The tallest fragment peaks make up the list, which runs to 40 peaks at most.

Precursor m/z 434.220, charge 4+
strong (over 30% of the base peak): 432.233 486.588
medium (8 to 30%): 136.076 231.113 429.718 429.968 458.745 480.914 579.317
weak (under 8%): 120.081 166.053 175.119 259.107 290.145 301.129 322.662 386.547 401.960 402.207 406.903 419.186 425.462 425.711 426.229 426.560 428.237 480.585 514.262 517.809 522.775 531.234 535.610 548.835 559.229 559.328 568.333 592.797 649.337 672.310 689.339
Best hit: EFYHIQIRDLEDR
Confidence: 99%
Lower-ranked matches: none
Chemical formula: C77H116N22O24
Theoretical neutral mass: 1732.8533 Da
Bonds covered: 10 of 12
Measured neutral mass: 1732.851 Da
Identified fragments: 120.081 -> immonium F, 136.076 -> immonium Y, 175.119 -> y1, 259.107 -> b2-H2O, 290.145 -> y2, 301.129 -> YH internal, 386.547 -> y9^3, 401.960 -> y12^4, 402.207 -> y6^2, 419.186 -> y3, 429.718 -> precursor-H2O^4, 429.968 -> precursor-NH3^4, 432.233 -> y10^3, 458.745 -> y7^2, 486.588 -> y11^3, 514.262 -> y4-H2O, 522.775 -> y8^2, 535.610 -> y12^3, 559.229 -> b4-H2O, 579.317 -> y9^2, 592.797 -> b9-H2O^2, 649.337 -> b10-H2O^2, 672.310 -> b5-H2O

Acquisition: Experimental condition: run type: standard. Fragmentation used: HCD. Source: synthetic peptides.